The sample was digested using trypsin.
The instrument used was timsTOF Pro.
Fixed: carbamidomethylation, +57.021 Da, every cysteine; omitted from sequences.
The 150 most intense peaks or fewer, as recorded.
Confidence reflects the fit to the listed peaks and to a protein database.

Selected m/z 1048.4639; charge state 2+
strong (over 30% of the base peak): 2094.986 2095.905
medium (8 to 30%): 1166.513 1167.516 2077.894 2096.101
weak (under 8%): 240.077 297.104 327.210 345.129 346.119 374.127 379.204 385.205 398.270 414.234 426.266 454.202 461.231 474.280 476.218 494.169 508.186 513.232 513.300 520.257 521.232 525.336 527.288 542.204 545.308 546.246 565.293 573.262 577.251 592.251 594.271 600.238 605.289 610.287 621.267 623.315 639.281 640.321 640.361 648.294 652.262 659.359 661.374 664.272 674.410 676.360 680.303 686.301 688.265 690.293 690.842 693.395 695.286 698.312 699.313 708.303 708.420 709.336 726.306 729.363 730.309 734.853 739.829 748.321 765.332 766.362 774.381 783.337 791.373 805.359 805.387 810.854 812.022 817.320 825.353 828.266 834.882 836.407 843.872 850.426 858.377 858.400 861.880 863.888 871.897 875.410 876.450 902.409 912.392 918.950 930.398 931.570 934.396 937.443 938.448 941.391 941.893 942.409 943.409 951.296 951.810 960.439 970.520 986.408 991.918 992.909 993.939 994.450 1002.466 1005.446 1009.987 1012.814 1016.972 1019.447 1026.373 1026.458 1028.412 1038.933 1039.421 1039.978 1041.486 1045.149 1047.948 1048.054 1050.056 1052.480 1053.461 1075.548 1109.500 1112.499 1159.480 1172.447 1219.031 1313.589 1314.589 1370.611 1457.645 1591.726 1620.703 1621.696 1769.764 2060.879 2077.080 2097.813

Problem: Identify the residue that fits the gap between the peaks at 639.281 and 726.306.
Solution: Between the peaks lies a gap of 87.025, matching serine (S), for which the residue mass is 87.032.

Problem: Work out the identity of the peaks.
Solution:
474.280 y3
476.218 b4
546.246 y9-H2O++
621.267 b5-H2O
639.281 b5
648.294 y11-H2O++
659.359 y5
698.312 a6
708.303 b6-H2O
726.306 b6
765.332 b7-H2O
774.381 y6
783.337 b7
810.854 y14++
902.409 a8
912.392 b8-H2O
930.398 b8
937.443 y7
938.448 y7 isotope
941.391 y16++
941.893 y16++ isotope
991.918 y17++
1052.480 y8
1109.500 y9
1159.480 b11
1166.513 y10
1167.516 y10 isotope
1313.589 y11
1314.589 y11 isotope
1370.611 y12
1457.645 y13
1620.703 y14
1621.696 y14 isotope
2095.905 prec

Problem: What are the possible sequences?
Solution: LTCTYSGFGGDYDNAWIR, probability 99%
Likely also present: GVAVVVDPGQVQAITAANGMAK, 2+, precursor 1048.56. Ions: y5 520.257, b6 525.336, b7 640.361, y11 1075.548